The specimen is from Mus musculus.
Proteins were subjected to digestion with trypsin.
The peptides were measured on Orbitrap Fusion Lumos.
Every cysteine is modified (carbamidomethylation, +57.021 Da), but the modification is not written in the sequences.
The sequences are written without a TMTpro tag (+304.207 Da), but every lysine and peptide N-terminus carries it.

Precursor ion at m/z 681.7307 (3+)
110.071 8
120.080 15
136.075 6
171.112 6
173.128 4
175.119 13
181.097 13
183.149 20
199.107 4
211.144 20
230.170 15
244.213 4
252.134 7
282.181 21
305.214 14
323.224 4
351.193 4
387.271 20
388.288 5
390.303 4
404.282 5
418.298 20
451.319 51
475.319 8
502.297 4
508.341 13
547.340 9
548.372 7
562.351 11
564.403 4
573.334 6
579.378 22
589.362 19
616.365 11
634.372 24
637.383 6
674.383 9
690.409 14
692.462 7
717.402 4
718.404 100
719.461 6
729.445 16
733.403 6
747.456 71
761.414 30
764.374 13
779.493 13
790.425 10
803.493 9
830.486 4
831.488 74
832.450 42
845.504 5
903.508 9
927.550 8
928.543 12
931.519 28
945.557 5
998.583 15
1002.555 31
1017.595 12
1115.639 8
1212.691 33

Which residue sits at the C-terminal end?
That is arginine (R).

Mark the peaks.
175.12 -> y1 | 387.27 -> y3 | 502.30 -> y4 | 573.33 -> y5 | 674.38 -> y6 | 761.41 -> y7 | 832.45 -> y8 | 931.52 -> y9 | 1002.56 -> y10 | 1115.64 -> y11 | 1212.69 -> y12 | 418.30 -> b1 | 475.32 -> b2 | 589.36 -> b3 | 718.40 -> b4 | 831.49 -> b5 | 928.54 -> b6 | 390.30 -> a1 | 690.41 -> a4 | 803.49 -> a5 | 171.11 -> int. AV | 183.15 -> int. LP-CO | 211.14 -> int. LP | 282.18 -> int. PLA | 305.21 -> tag ion

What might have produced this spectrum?
LGNELPLAVASTADLVR 99%
Looks chimeric with: LESLPTAVFSLQK (3+), giving 451.32 -> y1 | 547.34 -> b2 | 579.38 -> y2 | 634.37 -> b3 | 692.46 -> y3 | 747.46 -> b4 | 779.49 -> y4 | 945.56 -> b6